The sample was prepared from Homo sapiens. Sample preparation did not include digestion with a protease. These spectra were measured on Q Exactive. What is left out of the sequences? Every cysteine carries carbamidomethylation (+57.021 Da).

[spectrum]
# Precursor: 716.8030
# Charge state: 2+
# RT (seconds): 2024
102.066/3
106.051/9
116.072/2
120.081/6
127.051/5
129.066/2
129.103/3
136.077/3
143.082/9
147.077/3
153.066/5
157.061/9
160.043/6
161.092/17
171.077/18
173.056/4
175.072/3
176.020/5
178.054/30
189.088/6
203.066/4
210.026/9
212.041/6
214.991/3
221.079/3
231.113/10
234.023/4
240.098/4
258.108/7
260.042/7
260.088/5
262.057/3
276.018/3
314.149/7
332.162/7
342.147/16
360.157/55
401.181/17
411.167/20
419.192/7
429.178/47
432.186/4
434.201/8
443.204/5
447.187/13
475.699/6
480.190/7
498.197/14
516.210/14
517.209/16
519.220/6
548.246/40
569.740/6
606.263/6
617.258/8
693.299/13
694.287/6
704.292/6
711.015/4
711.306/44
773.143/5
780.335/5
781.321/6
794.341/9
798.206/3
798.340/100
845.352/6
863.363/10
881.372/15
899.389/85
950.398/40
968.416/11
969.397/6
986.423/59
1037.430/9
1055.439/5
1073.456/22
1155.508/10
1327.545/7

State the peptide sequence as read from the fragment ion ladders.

A neutral mass of 1431.591 Da follows from the precursor at m/z 716.8030 with charge 2+.

Series: y; read from: C-terminus; start: water plus a proton (19.018):
y1 106.051: +87.033 = S
y2 221.079: +115.028 = D
y4 434.201: +213.122 = tentatively G + R, or N + V, order unknown
y5 548.246: +114.045 = N
y6 711.306: +163.060 = Y
y7 798.340: +87.034 = S
y8 899.389: +101.049 = T
y9 986.423: +87.034 = S
y10 1073.456: +87.033 = S
What is left from the last y ion to MH+: 359.14 = a gap (residues unknown)

b series (read from the N-terminus; start 1.007, a proton):
b? 360.157: +359.150 = a gap (residues unknown)
b? 447.187: +87.030 = S
b? 1155.508: +708.321 = a gap (residues unknown)
b? 1327.545: +172.037 = tentatively D + G, order unknown
Delta mass, final b ion to full peptide (MH+ minus water): 87.04 = S

Given the precursor mass, the b ion at 1155.508 and the y ion at 434.201 break bonds that are 156.10 apart: R
Given the precursor mass, the b ion at 1155.508 and the y ion at 221.079 break bonds that are 57.02 apart: G

Together the steps give (359.150 Da)SSTSYNRGDS, with each open stretch written as its mass.

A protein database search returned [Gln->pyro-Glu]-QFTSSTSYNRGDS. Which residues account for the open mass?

359.150 Da is [Gln->pyro-Glu]-QFT, whose residues add up to 359.148.
Calculated mass 1431.590 Da; observed 1431.591 Da.

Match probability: 0.99
Ions assigned: 106.051 (y1+); 120.081 (immonium F); 136.077 (immonium Y); 147.077 (int. SS-CO); 157.061 (int. SS-H2O); 161.092 (int. TS-CO); 171.077 (int. TS-H2O); 173.056 (int. GD); 175.072 (int. SS); 189.088 (int. TS); 203.066 (y2-H2O+); 221.079 (y2+); 231.113 (a2+); 260.088 (y3-H2O+); 332.162 (a3+); 342.147 (b3-H2O+); 360.157 (b3+); 419.192 (a4+); 429.178 (b4-H2O+); 434.201 (y4+); 443.204 (int. NRGD); 447.187 (b4+); 516.210 (b5-H2O+); 548.246 (y5+); 569.740 (b10-NH3++); 617.258 (b6-H2O+); 693.299 (y6-H2O+); 694.287 (y6-NH3+); 704.292 (b7-H2O+); 711.306 (y6+); 780.335 (y7-H2O+); 781.321 (y7-NH3+); 798.340 (y7+); 881.372 (y8-H2O+); 899.389 (y8+); 968.416 (y9-H2O+); 969.397 (y9-NH3+); 986.423 (y9+); 1055.439 (y10-H2O+); 1073.456 (y10+); 1155.508 (b10+); 1327.545 (b12+)